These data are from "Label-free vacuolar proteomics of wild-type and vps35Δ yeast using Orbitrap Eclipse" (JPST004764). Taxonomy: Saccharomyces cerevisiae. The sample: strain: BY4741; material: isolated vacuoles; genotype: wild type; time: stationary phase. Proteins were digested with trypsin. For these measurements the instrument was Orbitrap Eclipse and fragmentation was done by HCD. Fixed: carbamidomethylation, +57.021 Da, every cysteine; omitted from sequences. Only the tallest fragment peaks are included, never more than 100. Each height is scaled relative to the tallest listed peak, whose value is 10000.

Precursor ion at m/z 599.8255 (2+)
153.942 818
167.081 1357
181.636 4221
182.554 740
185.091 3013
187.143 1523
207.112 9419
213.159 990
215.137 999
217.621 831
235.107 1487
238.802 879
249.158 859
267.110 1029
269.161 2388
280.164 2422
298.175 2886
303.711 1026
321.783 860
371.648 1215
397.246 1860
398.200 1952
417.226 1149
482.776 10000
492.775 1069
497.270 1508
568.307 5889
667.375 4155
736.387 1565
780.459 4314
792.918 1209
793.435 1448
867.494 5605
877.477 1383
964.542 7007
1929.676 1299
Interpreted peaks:
mz,ion
167.08,int. PS-H2O
185.09,int. PS
207.11,a2
213.16,int. LV
235.11,b2
267.11,int. EH
269.16,y2
280.16,int. PSL-H2O
298.18,int. PSL
397.25,int. PSLV
398.20,y3
482.78,y9²⁺
497.27,y4
568.31,y5
667.38,y6
780.46,y7
867.49,y8
964.54,y9
Plausible peptides:
1. SFPSLVAVEHL	very strong, 99%
Modifications: none
Chemical formula: C56H87N13O16
Calculated monoisotopic mass: 1197.6394 Da
Precursor mass error: -2.4 ppm
Intensity explained: 74%
Cleavages seen: 8 of 10
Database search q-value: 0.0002
Species: Saccharomyces cerevisiae
Neutral mass: 1197.636 Da